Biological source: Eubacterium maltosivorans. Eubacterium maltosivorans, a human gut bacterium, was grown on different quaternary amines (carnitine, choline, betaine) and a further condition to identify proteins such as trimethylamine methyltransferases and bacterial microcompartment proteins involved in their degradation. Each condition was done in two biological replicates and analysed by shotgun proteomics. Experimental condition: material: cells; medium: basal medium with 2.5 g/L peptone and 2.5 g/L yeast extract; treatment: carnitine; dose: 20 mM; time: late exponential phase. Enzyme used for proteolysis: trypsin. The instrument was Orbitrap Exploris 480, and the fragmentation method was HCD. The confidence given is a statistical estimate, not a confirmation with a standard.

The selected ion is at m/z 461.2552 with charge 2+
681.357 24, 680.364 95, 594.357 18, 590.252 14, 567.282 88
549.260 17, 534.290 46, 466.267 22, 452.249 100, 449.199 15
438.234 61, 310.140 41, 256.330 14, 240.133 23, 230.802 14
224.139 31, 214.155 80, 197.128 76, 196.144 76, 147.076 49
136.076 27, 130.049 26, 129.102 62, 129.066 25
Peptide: QILEKYQ (prob. 99%)
PTMs: none
Elemental formula: C42H68N10O13
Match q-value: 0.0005
From protein: dITP/XTP pyrophosphatase (CPZ25_017590, A0A4P9CD66)
Protein positions: 193-199
Precursor neutral mass: 920.496 Da
Order not shown by the fragments: Q1-I2
Peak annotations: 452.249 p-H2O++, 680.364 y5, 567.282 y4, 214.155 a2, 438.234 y3, 147.076 y1, 534.290 int. LEKY, 310.140 y2, 224.139 b2-H2O, 136.076 immonium Y, 130.049 y1-NH3, 129.066 y1-H2O, 466.267 b4-H2O, 594.357 b5-H2O, 549.260 y4-H2O